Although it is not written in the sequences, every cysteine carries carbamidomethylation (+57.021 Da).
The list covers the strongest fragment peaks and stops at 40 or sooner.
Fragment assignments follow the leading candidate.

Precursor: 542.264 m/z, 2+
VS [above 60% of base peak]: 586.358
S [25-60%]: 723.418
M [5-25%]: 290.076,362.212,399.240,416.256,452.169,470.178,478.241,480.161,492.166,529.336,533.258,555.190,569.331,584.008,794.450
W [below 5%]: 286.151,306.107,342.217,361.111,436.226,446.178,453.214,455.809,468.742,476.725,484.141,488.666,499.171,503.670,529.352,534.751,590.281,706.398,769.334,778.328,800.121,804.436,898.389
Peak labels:
  416.256 y4
  529.336 y5 +I
  586.358 y6 +G
  723.418 y7 +H
  362.212 y7^2+
  794.450 y8 +A
  290.076 b2 +EC
  361.111 b3 +A
  555.190 b5 +HG
  569.331 y6-NH3
  706.398 y7-NH3
  480.161 b4-H2O
  778.328 b8-H2O
  533.258 parent-H2O^2+
Putative peptide: ECAHGIGAIR
Confidence: secure, 99%
Molecular formula: C44H74N16O14S | Monoisotopic mass: 1082.5291 Da | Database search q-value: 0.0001 | Cleavage: one end was not made by the enzyme

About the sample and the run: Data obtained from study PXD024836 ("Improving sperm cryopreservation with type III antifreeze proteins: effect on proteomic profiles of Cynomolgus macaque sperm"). The sample: organism: Macaca fascicularis; material: sperm. Digestion was done with trypsin. Note that the instrument was timsTOF Pro.